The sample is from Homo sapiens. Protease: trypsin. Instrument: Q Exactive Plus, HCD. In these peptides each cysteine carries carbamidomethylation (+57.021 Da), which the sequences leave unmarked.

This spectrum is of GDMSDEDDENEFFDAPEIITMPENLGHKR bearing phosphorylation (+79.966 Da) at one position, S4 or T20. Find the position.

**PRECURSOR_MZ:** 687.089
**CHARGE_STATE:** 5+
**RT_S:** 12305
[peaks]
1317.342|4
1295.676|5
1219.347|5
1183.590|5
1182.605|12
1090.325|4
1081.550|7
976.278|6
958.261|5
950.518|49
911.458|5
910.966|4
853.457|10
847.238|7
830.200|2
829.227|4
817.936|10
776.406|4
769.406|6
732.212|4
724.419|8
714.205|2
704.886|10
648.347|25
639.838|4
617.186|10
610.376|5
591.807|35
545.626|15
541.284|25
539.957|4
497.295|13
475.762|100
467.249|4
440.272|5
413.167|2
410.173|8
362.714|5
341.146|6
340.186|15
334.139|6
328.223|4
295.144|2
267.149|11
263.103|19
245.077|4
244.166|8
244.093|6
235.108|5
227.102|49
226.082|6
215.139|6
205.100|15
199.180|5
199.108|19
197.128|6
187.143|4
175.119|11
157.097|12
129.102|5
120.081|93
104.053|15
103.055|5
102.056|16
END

Compatible with y(14)^3 at 545.626, y(10)^2 at 591.807 and y(11)^2 at 648.347: S4. Not compatible: T20. The peptide is GDMS(ph)DEDDENEFFDAPEIITMPENLGHKR, with the modification on S4.

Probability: 0.99
Annotated peaks: {"102.056": "imm(E)", "104.053": "imm(M)", "120.081": "imm(F)", "175.119": "y(1)", "187.143": "internal-IT-CO", "197.128": "internal-IT-H2O", "199.108": "internal-PE-CO", "215.139": "internal-IT", "226.082": "internal-EN-H2O", "227.102": "internal-PE", "235.108": "internal-FD-CO", "244.093": "internal-EN", "245.077": "internal-DE", "263.103": "internal-FD", "267.149": "internal-FF-CO", "295.144": "internal-FF", "328.223": "internal-IIT", "334.139": "internal-FDA", "340.186": "internal-PEI", "341.146": "internal-PEN", "362.714": "y(6)^2", "410.173": "internal-FFD", "413.167": "internal-DAPE", "440.272": "y(3)", "467.249": "y(8)-NH3^2", "475.762": "y(8)^2", "497.295": "y(4)", "541.284": "y(9)^2", "545.626": "y(14)^3", "591.807": "y(10)^2", "610.376": "y(5)", "617.186": "b(6)-H3PO4", "639.838": "y(11)-NH3^2", "648.347": "y(11)^2", "704.886": "y(12)^2", "724.419": "y(6)", "732.212": "b(7)-H3PO4", "769.406": "y(13)^2", "817.936": "y(14)^2", "830.200": "b(7)", "847.238": "b(8)-H3PO4", "853.457": "y(7)", "910.966": "y(16)^2", "950.518": "y(8)", "976.278": "b(9)-H3PO4", "1081.550": "y(9)", "1090.325": "b(10)-H3PO4", "1182.605": "y(10)", "1295.676": "y(11)", "1317.342": "b(11)"}